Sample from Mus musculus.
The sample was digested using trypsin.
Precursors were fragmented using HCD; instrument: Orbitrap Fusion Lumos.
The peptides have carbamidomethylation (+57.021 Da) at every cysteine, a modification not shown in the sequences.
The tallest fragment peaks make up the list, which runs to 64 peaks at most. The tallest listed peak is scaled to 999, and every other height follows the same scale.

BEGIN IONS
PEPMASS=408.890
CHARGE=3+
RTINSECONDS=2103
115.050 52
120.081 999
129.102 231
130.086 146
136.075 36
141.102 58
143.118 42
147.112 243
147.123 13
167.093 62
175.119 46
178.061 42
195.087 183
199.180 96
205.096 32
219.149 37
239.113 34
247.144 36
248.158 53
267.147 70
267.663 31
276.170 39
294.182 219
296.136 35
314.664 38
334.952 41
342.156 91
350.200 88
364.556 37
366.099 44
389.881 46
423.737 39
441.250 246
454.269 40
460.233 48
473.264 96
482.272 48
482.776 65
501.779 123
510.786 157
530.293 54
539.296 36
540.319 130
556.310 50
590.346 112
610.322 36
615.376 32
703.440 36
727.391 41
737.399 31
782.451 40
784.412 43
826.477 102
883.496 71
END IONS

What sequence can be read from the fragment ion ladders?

The precursor, m/z 408.890 with charge state 3+, has neutral mass 1223.648 Da.

y series | from C-terminus | start H2O + H+ (19.018):
y1 147.112: +128.094 = K
y2 294.182: +147.070 = F
y3 441.250: +147.068 = F
y4 540.319: +99.069 = V
y(n) 782.451: +242.132 = maybe E + L/I, or K + N; order not shown
y(n) 883.496: +101.045 = T
Interval from the last y ion to the full peptide (MH+): 341.16 = an unread stretch

b ladder (N-terminus first), start = proton (1.007):
b2 205.096: +204.089 = maybe F + G; order not shown
b3 342.156: +137.060 = H
b(n) 784.412: +442.256 = an unread stretch
What is left from the last b ion to MH+ less water: 422.23 = an unread stretch

Putting the steps together: <gap 204.089>HT<gap 242.132>VFFK. This is not a full sequence.

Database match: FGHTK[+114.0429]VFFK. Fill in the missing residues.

- FG: calculated 204.090, observed 204.089
- K[+114.0429]: calculated 242.138, observed 242.132
Its calculated mass is 1223.645 Da, and the precursor gives 1223.648.

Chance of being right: 0.99
Peak labels:
120.08 immonium F
129.10 y1-H2O
130.09 y1-NH3
147.11 y1
167.09 internal GH-CO
195.09 internal GH
205.10 b2
219.15 internal VF-CO
239.11 internal HT
247.14 internal VF
276.17 y2-H2O
294.18 y2
296.14 internal GHT
342.16 b3
441.25 y3
501.78 y7-H2O++
510.79 y7++
530.29 y8-H2O++
539.30 y8++
540.32 y4
782.45 y5
784.41 b6
883.50 y6